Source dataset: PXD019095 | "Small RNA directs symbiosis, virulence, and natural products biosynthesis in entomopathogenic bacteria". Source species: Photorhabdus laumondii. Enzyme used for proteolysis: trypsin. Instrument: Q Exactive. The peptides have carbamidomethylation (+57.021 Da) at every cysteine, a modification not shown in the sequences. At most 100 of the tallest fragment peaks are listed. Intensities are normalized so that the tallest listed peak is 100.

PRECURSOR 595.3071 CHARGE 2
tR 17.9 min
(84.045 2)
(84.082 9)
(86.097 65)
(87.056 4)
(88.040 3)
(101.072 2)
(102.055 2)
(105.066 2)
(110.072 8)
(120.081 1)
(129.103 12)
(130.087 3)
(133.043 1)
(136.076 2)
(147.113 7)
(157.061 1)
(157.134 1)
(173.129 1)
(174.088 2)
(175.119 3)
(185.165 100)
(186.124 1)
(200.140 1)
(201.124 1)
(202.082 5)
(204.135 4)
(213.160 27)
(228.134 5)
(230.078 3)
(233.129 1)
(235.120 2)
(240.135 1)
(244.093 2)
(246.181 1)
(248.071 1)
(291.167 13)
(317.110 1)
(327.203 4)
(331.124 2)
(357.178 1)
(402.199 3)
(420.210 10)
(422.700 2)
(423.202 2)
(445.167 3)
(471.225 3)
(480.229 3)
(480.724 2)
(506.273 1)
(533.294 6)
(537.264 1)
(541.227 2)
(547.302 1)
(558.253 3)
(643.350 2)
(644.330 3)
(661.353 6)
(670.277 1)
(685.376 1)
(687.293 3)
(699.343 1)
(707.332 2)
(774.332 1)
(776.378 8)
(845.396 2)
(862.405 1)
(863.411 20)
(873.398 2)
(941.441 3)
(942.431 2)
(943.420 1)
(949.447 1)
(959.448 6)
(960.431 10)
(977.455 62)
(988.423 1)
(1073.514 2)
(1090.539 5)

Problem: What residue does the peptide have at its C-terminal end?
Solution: Lysine [K].

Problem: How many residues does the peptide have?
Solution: It contains 11 residues.

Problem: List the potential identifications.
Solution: {"VINSDQLESGK": "very high"}

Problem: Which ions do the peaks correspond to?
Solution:
| m/z | ion |
|---|---|
| 147.113 | y1+ +K |
| 204.135 | y2+ +G |
| 291.167 | y3+ +S |
| 420.210 | y4+ +E |
| 533.294 | y5+ +L |
| 661.353 | y6+ +Q |
| 776.378 | y7+ +D |
| 863.411 | y8+ +S |
| 977.455 | y9+ +N |
| 1090.539 | y10+ +I |
| 213.160 | b2+ +VI |
| 327.203 | b3+ +N |
| 129.103 | y1-H2O+ |
| 130.087 | y1-NH3+ |
| 186.124 | y2-H2O+ |
| 402.199 | y4-H2O+ |
| 644.330 | y6-NH3+ |
| 845.396 | y8-H2O+ |
| 423.202 | y8-H2O++ |
| 959.448 | y9-H2O+ |
| 960.431 | y9-NH3+ |
| 480.229 | y9-H2O++ |
| 1073.514 | y10-NH3+ |
| 537.264 | y10-NH3++ |
| 185.165 | a2+ |
| 174.088 | int(NS-CO) |
| 200.140 | int(IN-CO) |
| 202.082 | int(NS) |
| 228.134 | int(IN) |
| 244.093 | int(DQ) |
| 317.110 | int(NSD) |
| 331.124 | int(SDQ) |
| 357.178 | int(DQL) |
| 445.167 | int(NSDQ) |
| 84.045 | E-H2O immonium |
| 84.082 | K-NH3 immonium |
| 86.097 | L/I immonium |
| 87.056 | N immonium |
| 88.040 | D immonium |
| 101.072 | Q immonium |
| 102.055 | E immonium |
| 480.724 | y9-H2O++ 13C |

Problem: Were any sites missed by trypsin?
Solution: It has none.